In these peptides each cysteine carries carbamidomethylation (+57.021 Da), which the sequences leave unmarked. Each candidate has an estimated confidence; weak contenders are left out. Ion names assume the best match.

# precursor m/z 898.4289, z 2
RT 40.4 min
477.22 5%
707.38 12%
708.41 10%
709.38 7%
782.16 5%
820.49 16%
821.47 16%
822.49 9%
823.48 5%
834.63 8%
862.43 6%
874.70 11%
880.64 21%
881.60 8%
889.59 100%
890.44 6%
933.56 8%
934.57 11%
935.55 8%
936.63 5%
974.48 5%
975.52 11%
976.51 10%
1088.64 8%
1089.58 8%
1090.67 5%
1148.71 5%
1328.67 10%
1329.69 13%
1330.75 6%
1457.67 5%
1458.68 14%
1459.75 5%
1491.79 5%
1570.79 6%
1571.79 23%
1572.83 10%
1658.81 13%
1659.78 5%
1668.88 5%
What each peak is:
mz,ion
477.22,y5
707.38,y7
820.49,y8
933.56,y9
1458.68,y13
1571.79,y14
1658.81,y15
976.51,b8
1089.58,b9
1491.79,b13
889.59,parent-H2O^2+
1090.67,b9 iso1
1459.75,y13 iso1
1572.83,y14 iso1
1659.78,y15 iso1
Suggested sequence: HSLECTLILTEGDSAK + a sodium ion in place of a proton (+21.982 Da) (site open), 90%
Protein's organism: Homo sapiens; Neutral mass: 1794.843 Da

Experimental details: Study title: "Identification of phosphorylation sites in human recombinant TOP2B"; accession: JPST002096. The sample was taken from Homo sapiens. The sample: strain: HEK293 (protein source); material: recombinant deubiquitinated TOP2B protein, gel band; method: nano C18 LC-MS/MS, LTQ-Orbitrap Velos Pro, CID top-10. The sample was digested using trypsin. Peptides were fragmented with CID. Fragment m/z values are accurate only to about 0.5.